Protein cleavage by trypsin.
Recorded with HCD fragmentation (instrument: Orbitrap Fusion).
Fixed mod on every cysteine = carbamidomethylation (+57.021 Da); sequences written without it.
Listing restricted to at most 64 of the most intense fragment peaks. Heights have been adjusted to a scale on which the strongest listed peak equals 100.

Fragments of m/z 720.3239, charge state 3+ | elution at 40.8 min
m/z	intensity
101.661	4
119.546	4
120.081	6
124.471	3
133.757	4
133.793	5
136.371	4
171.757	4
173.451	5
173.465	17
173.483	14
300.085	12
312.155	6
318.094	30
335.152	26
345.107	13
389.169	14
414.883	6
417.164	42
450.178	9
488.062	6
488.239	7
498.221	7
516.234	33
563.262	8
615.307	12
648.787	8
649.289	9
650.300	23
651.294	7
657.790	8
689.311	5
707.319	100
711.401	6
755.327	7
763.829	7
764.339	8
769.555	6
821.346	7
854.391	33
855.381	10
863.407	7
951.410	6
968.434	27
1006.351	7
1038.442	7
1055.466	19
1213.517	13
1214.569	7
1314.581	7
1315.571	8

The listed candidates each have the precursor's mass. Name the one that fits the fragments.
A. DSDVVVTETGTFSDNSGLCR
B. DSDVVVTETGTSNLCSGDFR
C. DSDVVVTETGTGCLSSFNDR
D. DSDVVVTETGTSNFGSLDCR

D; DSDVVVTETGTSNFGSLDCR.

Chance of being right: 99%
What each peak is:
immonium F 120.081
b3-H2O 300.085
b3 318.094
y2 335.152
a4 389.169
b4 417.164
y3 450.178
a5 488.239
b5-H2O 498.221
b5 516.234
y4 563.262
b6 615.307
y12-H2O++ 648.787
y12-NH3++ 649.289
y5 650.300
y12++ 657.790
y6-H2O 689.311
y6 707.319
y14-H2O++ 763.829
y14-NH3++ 764.339
y7 854.391
y16-NH3++ 863.407
y8-NH3 951.410
y8 968.434
y9-NH3 1038.442
y9 1055.466
y11 1213.517
y12 1314.581